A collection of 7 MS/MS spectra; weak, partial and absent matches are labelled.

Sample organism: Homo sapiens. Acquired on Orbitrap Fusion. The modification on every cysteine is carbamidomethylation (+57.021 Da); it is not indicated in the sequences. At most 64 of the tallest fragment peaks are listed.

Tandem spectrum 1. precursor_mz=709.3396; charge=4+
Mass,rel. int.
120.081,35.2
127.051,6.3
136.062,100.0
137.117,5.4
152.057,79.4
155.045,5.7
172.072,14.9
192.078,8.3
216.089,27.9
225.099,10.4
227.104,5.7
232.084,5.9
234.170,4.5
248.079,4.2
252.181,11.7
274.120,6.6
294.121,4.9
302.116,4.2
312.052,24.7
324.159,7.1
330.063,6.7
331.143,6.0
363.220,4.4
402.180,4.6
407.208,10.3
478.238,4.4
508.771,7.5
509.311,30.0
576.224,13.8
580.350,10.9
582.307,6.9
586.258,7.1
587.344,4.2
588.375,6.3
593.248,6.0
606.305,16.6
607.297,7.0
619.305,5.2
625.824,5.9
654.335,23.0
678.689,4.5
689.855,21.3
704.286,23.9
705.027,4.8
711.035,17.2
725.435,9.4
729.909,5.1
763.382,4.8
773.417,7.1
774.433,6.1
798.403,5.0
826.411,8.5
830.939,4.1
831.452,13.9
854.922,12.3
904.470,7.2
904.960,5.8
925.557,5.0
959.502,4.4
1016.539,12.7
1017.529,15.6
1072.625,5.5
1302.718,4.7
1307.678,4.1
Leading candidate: SHS[Phospho]LAQPPEFDSGVETFSIHAEK[Label:13C(6)15N(2)]PK[Label:13C(6)15N(2)]
Chance of being right: 75%
Alternatives: S[Phospho]HSLAQPPEFDSGVETFSIHAEK[Label:13C(6)15N(2)]PK[Label:13C(6)15N(2)] [20%]
The site of the modification is ambiguous.
Observed mass: 2833.329 Da
Fragment annotation under the best match: 120.08 (immonium F), 137.12 (y(1)-H2O), 225.10 (b(2)), 234.17 (y(2)-H2O), 252.18 (y(2)), 294.12 (b(3)-H3PO4), 324.16 (internal PPE), 363.22 (y(6)++), 407.21 (b(4)-H3PO4), 478.24 (b(5)-H3PO4), 576.22 (b(5)), 586.26 (internal PPEFD), 587.34 (y(10)++), 588.38 (y(5)), 606.31 (b(6)-H3PO4), 678.69 (y(18)+++), 704.29 (b(6)), 711.04 (y(19)+++), 725.44 (y(6)), 729.91 (y(13)++), 773.42 (y(14)++), 830.94 (y(15)++), 904.47 (y(16)++), 904.96 (y(16)++ M+1), 925.56 (y(8)), 1017.53 (y(18)++), 1072.63 (y(9)), 1302.72 (y(11))

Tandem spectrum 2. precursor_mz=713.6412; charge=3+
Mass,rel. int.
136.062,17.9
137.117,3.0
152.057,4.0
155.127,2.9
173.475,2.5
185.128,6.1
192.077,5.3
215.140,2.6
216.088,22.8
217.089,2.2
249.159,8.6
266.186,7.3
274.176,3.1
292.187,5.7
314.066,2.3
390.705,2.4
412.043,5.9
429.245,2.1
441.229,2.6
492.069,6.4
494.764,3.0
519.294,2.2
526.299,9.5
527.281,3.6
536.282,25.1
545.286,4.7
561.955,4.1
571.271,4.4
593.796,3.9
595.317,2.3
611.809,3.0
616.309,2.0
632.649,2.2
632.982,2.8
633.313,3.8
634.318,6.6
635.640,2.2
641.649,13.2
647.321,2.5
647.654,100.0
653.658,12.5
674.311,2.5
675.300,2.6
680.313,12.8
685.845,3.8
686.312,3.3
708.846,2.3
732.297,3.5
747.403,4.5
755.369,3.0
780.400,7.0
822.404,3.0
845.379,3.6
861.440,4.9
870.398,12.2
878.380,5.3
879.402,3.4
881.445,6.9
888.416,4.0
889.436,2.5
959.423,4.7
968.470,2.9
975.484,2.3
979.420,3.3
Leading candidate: VR[Label:13C(6)15N(4)]PS[Phospho]SDLNNSTGQS[Phospho]PHHK[Label:13C(6)15N(2)]
Chance of being right: 50%
Alternatives: VR[Label:13C(6)15N(4)]PSS[Phospho]DLNNSTGQS[Phospho]PHHK[Label:13C(6)15N(2)] [50%]
The site of the modification is ambiguous.
Observed mass: 2137.902 Da
Fragment annotation under the best match: 137.12 (y(1)-H2O), 155.13 (y(1)), 249.16 (b(2)-NH3), 266.19 (b(2)), 274.18 (y(2)-H2O), 292.19 (y(2)), 390.71 (y(7)-H3PO4++), 429.25 (y(3)), 441.23 (y(8)-H3PO4++), 519.29 (b(5)-H3PO4), 526.30 (y(4)), 595.32 (y(5)-H3PO4), 634.32 (b(6)-H3PO4), 732.30 (b(6)), 747.40 (b(7)-H3PO4), 780.40 (y(7)-H3PO4), 845.38 (b(7)), 861.44 (b(8)-H3PO4), 878.38 (y(7)), 881.45 (y(8)-H3PO4), 959.42 (b(8)), 975.48 (b(9)-H3PO4), 979.42 (y(8))

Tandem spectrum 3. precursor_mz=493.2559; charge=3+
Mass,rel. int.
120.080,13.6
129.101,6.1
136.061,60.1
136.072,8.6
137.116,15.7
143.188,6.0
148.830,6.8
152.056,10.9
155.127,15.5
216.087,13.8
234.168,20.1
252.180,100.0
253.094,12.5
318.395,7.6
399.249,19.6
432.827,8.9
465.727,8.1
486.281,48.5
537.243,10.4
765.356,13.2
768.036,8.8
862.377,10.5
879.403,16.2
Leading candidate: NGIHDLDNISFPK[Label:13C(6)15N(2)]
Chance of being right: 99%
Alternatives: none in contention
Theoretical neutral mass: 1476.7452 Da
Observed mass: 1476.746 Da
Order not fixed by the main ion series: N1-D5, L6-D7
Fragment annotation: 120.08 (immonium F), 137.12 (y(1)-H2O), 155.13 (y(1)), 234.17 (y(2)-H2O), 252.18 (y(2)), 253.09 (internal HD), 399.25 (y(3)), 486.28 (y(4)), 537.24 (b(5)), 765.36 (b(7)), 862.38 (b(8)-NH3), 879.40 (b(8))

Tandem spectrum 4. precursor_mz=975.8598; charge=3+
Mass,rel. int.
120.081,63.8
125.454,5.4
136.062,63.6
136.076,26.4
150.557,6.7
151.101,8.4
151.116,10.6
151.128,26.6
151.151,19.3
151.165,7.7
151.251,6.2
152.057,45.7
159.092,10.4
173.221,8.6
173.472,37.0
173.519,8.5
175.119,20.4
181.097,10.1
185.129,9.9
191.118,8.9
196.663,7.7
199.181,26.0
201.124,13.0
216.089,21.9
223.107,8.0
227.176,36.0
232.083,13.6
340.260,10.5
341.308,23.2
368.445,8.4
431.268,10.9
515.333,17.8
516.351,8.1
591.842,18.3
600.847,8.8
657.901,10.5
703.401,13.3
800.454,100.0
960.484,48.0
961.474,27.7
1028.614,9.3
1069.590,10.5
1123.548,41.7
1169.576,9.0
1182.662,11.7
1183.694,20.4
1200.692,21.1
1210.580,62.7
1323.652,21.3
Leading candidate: unknown
Observed mass: 2924.558 Da

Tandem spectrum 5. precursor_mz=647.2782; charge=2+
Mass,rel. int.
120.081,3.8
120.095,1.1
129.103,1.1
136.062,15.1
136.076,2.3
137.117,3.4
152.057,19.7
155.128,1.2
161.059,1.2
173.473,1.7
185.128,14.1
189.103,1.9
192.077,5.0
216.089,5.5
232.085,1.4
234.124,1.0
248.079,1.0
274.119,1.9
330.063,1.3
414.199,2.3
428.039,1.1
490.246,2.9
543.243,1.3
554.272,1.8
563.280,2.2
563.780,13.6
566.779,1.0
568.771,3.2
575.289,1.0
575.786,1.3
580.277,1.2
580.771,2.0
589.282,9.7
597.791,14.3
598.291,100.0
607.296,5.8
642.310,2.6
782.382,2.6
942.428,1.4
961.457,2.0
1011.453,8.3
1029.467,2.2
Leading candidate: S[Phospho]FGNR[Label:13C(6)15N(4)]VENDR[Label:13C(6)15N(4)]
Chance of being right: 99%
Alternatives: none in contention
Theoretical neutral mass: 1292.5414 Da
Observed mass: 1292.542 Da
Order not fixed by the main ion series: G3-R5, N8-D9
Fragment annotation: 120.08 (immonium F), 185.13 (y(1)), 274.12 (b(3)-H3PO4), 414.20 (y(3)), 490.25 (y(8)++), 543.24 (y(4)), 554.27 (b(5)-H3PO4), 563.78 (y(9)++), 598.29 (prec-H3PO4++), 642.31 (y(5)), 782.38 (b(7)-H3PO4), 1011.45 (b(9)-H3PO4)

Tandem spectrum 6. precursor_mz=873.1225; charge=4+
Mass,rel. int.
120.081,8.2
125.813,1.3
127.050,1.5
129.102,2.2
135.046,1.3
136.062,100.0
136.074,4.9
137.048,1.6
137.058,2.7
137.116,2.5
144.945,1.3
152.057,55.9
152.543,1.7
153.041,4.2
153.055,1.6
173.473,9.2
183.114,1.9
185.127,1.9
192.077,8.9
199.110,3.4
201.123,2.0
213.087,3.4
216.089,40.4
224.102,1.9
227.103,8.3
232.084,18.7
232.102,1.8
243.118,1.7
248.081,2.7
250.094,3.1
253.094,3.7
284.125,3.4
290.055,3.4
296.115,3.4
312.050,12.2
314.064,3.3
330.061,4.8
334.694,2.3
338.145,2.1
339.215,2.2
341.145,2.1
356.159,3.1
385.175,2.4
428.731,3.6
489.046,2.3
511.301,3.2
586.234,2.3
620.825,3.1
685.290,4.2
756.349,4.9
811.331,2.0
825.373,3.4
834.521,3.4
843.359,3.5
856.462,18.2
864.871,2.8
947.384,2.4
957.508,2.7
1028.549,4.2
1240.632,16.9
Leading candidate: unknown
Observed mass: 3488.461 Da

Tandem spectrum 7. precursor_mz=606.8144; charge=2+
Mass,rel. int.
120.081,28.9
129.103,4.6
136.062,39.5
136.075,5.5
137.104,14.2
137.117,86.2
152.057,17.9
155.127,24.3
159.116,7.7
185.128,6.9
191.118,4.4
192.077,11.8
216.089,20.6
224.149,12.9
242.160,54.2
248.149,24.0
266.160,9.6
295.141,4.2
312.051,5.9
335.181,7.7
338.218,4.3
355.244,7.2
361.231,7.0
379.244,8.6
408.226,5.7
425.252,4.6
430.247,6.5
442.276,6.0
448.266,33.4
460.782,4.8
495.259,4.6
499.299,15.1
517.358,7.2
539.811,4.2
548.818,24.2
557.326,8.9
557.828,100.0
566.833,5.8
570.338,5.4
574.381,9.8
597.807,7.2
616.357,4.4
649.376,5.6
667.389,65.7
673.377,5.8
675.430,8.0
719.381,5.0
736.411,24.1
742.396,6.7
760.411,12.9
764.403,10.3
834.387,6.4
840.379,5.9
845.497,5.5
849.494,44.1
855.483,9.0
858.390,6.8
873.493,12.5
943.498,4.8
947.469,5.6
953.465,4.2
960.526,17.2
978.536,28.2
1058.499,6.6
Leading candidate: K[Label:13C(6)15N(2)]ELS[Phospho]PAGSISK[Label:13C(6)15N(2)]
Chance of being right: 99%
Alternatives: none in contention
Theoretical neutral mass: 1211.6134 Da
Observed mass: 1211.614 Da
Order not fixed by the main ion series: K1-E2
Fragment annotation: 137.12 (y(1)-H2O), 155.13 (y(1)), 224.15 (y(2)-H2O), 242.16 (y(2)), 248.15 (b(2)-H2O), 266.16 (b(2)), 338.22 (y(3)-NH3), 355.24 (y(3)), 361.23 (b(3)-H2O), 379.24 (b(3)), 425.25 (y(4)-NH3), 442.28 (y(4)), 448.27 (b(4)-H3PO4), 499.30 (y(5)), 557.83 (prec-H3PO4++), 570.34 (y(6)), 597.81 (prec-H2O++), 616.36 (b(6)-H3PO4), 649.38 (y(7)-H2O), 667.39 (y(7)), 673.38 (b(7)-H3PO4), 736.41 (y(8)-H3PO4), 760.41 (b(8)-H3PO4), 834.39 (y(8)), 840.38 (b(8)-H2O), 849.49 (y(9)-H3PO4), 858.39 (b(8)), 873.49 (b(9)-H3PO4), 947.47 (y(9)), 953.47 (b(9)-H2O), 960.53 (b(10)-H3PO4), 978.54 (y(10)-H3PO4), 1058.50 (b(10))